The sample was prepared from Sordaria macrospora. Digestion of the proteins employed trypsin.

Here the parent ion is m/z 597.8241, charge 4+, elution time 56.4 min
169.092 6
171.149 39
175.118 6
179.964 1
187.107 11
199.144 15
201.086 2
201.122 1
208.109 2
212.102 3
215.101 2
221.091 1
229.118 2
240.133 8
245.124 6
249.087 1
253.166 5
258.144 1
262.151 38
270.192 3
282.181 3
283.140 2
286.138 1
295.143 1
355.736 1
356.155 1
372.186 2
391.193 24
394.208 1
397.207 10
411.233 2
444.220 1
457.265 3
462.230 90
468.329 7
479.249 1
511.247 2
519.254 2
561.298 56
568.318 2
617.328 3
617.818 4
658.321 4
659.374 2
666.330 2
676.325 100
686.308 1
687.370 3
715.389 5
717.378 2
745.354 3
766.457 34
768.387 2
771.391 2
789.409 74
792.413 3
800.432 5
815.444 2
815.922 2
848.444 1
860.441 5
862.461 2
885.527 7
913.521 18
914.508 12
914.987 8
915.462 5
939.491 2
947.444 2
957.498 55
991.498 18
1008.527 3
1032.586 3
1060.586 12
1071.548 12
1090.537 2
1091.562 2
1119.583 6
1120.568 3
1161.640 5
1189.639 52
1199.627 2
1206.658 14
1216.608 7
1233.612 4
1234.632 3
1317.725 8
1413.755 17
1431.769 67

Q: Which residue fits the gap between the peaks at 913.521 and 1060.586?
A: Here the gap is 147.065, a match for phenylalanine (F) with its residue mass of 147.068.

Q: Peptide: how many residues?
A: It has 21 residues.

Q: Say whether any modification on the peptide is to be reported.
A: No, there is none to report.

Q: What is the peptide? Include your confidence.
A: VVLRPSNFFEKNPALDVAESR
Match confidence: 0.99

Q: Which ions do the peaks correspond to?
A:
* 676.33 = y6
* 462.23 = y4
* 789.41 = y7
* 1431.77 = b12
* 561.30 = y5
* 957.50 = y9
* 1189.64 = b10
* 171.15 = a2
* 262.15 = y2
* 766.46 = b7
* 391.19 = y3
* 913.52 = b8
* 1413.76 = b12-H2O
* 199.14 = b2
* 1060.59 = b9
* 1071.55 = y10
* 187.11 = internal DV-CO
* 397.21 = internal PALD
* 1317.73 = b11
* 240.13 = internal EK-H2O
* 885.53 = a8
* 468.33 = b4
* 175.12 = y1
* 245.12 = y2-NH3
* 800.43 = b14++
* 860.44 = y8
* 1161.64 = a10
* 658.32 = y6-H2O
* 212.10 = internal NP
* 282.18 = internal PAL
* 457.27 = b8++
* 270.19 = internal LR
* 283.14 = internal NPA
* 201.09 = internal AE
* 229.12 = internal LD
* 519.25 = internal FEKN
* 215.10 = internal DV
* 939.49 = y9-H2O
* 1199.63 = y11
* 659.37 = b11++
* 771.39 = y7-H2O
* 372.19 = internal EKN
* 411.23 = internal KNPA
* 444.22 = y4-H2O
* 479.25 = y9++
* 258.14 = internal EK
* 201.12 = internal LD-CO
* 286.14 = internal DVA
* 295.14 = internal FF

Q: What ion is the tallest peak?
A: The peak at m/z 676.325 is y6: the last 6 residues (DVAESR), charge 1+.

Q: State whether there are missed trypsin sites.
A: Cleavage did not occur after K11; the total is 1.

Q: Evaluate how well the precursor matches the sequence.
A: The error is +3.2 ppm, given a calculated m/z of 597.8222.